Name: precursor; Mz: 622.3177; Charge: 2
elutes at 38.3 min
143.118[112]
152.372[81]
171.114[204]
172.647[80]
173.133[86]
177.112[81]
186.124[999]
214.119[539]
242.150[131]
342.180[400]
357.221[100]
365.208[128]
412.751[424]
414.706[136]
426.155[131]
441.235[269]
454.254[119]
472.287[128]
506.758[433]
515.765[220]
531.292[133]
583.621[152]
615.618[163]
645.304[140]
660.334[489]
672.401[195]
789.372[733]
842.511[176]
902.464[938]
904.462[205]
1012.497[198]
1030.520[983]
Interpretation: (+43.01)-VAQLEEERAR (good, 85%)
Formula: C50H86N18O19; Intensity explained: 67%; From protein: Myosin-14 (MYH14, Q7Z406); Precursor neutral mass: 1242.621 Da; Order not shown by the fragments: V1-A2, E7-R10
Explained peaks:
| m/z | ion |
|---|---|
| 531.292 | y(4) |
| 660.334 | y(5) |
| 789.372 | y(6) |
| 902.464 | y(7) |
| 1030.520 | y(8) |
| 515.765 | y(8)++ |
| 214.119 | b(2) |
| 342.180 | b(3) |
| 1012.497 | y(8)-H2O |
| 506.758 | y(8)-H2O++ |
| 186.124 | a(2) |
| 242.150 | QL internal |

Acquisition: Organism(s): Homo sapiens. The protease here was trypsin. How were the ions fragmented? By HCD.